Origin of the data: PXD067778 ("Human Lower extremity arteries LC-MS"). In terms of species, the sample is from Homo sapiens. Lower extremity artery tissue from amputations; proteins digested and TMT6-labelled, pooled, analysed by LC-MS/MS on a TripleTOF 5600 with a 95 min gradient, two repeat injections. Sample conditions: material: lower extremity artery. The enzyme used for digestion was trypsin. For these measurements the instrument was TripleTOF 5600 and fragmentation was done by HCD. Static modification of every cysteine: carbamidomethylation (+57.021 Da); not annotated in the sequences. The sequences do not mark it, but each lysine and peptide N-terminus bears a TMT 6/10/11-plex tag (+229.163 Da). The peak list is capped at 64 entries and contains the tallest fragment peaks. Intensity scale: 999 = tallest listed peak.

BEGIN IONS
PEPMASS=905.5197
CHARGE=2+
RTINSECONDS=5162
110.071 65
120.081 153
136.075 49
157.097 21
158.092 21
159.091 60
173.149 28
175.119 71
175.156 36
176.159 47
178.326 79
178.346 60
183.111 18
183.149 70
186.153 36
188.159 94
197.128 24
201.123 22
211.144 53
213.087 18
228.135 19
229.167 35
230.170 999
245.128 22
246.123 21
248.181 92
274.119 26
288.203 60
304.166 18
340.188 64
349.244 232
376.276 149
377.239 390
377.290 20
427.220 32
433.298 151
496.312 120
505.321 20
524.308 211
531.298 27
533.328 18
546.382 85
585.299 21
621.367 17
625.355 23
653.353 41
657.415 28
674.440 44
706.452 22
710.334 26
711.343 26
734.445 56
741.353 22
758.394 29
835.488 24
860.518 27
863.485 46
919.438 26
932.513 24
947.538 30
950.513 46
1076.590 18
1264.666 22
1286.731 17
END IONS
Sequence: FFPLESWQIGK - very strong
Modified residues: only the fixed ones | Molecular formula: C83[13C]8H134N16[15N]2O20 | Monoisotopic mass: 1809.0231 Da | Mass error: +1.0 ppm | Bonds covered: 10 of 10 | From protein: D-dopachrome decarboxylase (DDT, P30046) | Position in protein: 100-110 | Species: Homo sapiens | Precursor neutral mass: 1809.025 Da | Order not fixed by the main ion series: none
Fragment matches: 230.170 is tag ion, 377.239 is b1, 349.244 is a1, 524.308 is b2, 120.081 is imm(F), 433.298 is y2, 376.276 is y1, 496.312 is a2, 546.382 is y3, 183.149 is internal PL-CO, 340.188 is internal PLE, 159.091 is imm(W), 734.445 is b4, 211.144 is internal PL, 950.513 is b6, 863.485 is b5, 674.440 is y4, 427.220 is internal PLES, 657.415 is y4-NH3, 860.518 is y5, 274.119 is internal SW, 835.488 is a5, 932.513 is b6-H2O, 245.128 is internal FP, 1264.666 is b8, 706.452 is a4, 741.353 is internal PLESWQ, 246.123 is internal SW-CO, 1076.590 is y7, 1286.731 is y9, 621.367 is b3